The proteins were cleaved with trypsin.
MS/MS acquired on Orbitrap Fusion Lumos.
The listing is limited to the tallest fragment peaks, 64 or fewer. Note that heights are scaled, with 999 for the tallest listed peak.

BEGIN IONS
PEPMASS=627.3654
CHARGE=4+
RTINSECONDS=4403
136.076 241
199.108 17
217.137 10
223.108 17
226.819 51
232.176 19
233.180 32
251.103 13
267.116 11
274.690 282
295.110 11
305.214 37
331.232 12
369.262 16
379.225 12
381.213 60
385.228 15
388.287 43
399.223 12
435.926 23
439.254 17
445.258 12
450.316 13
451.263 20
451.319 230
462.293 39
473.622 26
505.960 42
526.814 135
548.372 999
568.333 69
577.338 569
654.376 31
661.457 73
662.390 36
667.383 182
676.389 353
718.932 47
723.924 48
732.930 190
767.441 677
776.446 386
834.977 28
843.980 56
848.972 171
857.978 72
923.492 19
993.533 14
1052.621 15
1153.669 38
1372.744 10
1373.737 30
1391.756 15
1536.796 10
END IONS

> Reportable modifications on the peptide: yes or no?
Yes, a TMTpro tag on the N-terminus, a TMTpro tag on K1 and a TMTpro tag on K14.

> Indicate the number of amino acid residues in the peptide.
14 amino acid residues.

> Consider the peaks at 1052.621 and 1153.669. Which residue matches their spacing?
Measured gap 101.048 versus residue mass 101.048: a match to threonine (T).

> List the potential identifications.
* (+304.21)-K(+304.21)GEETPTLSYMLPK(+304.21) - secure, 99%

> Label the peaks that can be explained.
451.319 y1 +K(+304.21), 548.372 y2 +P, 274.690 y2++, 661.457 y3 +L, 331.232 y3++, 369.262 b1++ +(+304.21)-K(+304.21), 462.293 b3++ +GE, 1052.621 b4 +E, 526.814 b4++, 1153.669 b5 +T, 577.338 b5++, 676.389 b7++ +PT, 732.930 b8++ +L, 776.446 b9++ +S, 857.978 b10++ +Y, 923.492 b11++ +M, 568.333 b5-H2O++, 667.383 b7-H2O++, 723.924 b8-H2O++, 767.441 b9-H2O++, 848.972 b10-H2O++, 199.108 int TP, 223.108 int SY-CO, 251.103 int SY, 267.116 int YM-CO, 295.110 int YM, 399.223 int PTLS, 136.076 immonium Y, 305.214 intact tag

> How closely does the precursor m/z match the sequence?
The expected m/z is 627.3656, making the error -0.4 ppm.